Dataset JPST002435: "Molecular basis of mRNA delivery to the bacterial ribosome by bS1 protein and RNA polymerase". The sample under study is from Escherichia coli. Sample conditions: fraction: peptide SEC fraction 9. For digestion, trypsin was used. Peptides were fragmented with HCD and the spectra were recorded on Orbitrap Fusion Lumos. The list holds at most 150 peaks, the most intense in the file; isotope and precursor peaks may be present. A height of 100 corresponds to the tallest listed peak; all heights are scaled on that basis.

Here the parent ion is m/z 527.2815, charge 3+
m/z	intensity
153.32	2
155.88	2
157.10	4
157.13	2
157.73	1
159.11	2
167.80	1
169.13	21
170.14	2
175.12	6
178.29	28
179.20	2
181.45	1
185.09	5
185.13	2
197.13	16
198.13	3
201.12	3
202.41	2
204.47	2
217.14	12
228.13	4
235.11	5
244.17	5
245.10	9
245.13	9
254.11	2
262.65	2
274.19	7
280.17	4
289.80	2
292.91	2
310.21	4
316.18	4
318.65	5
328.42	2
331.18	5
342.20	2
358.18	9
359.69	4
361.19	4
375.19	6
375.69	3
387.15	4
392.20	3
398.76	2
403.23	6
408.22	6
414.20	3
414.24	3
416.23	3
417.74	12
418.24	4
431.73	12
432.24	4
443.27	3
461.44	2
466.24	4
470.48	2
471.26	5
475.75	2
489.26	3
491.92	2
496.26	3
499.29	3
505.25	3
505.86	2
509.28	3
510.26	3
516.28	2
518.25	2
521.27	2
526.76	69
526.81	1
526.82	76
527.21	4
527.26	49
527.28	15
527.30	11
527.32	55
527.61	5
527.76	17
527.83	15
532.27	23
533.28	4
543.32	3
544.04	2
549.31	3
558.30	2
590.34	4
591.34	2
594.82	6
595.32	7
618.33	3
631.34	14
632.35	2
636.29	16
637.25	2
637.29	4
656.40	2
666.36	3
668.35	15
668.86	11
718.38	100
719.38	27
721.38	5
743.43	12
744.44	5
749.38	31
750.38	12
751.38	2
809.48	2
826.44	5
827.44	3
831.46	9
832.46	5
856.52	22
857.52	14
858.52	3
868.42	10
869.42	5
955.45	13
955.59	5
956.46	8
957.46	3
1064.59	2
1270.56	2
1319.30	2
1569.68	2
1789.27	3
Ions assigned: 175.12 y(1) +R, 274.19 y(2) +V, 403.23 y(3) +E, 532.27 y(4) +E, 631.34 y(5) +V, 316.18 y(5)^2, 718.38 y(6) +S, 359.69 y(6)^2, 831.46 y(7) +I, 416.23 y(7)^2, 594.82 y(10)^2 +PM[+15.9949]I, 668.35 y(11)^2 +F, 245.13 b(2) +IM, 392.20 b(3) +F, 489.26 b(4) +P, 636.29 b(5) +M[+15.9949], 749.38 b(6) +I, 217.14 a(2), 721.38 a(6), 521.27 prec-H2O^3, 527.28 prec^3, 201.12 int. IS, 245.10 int. PM[+15.9949], 358.18 int. PM[+15.9949]I, 471.26 int. PM[+15.9949]II, 505.25 int. FPM[+15.9949]I, 558.30 int. PM[+15.9949]IIS, 527.61 prec^3 isotope, 533.28 y(4) isotope, 595.32 y(10)^2 isotope, 632.35 y(5) isotope, 637.29 b(5) isotope, 668.86 y(11)^2 isotope, 719.38 y(6) isotope, 750.38 b(6) isotope, 751.38 b(6) 2nd isotope, 832.46 y(7) isotope
Top candidate: IMFPM[+15.9949]IISVEEVR
Match confidence: very strong, 99%
PTMs: oxidation on M5
Theoretical neutral mass: 1578.8150 Da
Intensity explained: 37%
Observed mass: 1578.823 Da
Order taken from the database: I1-M2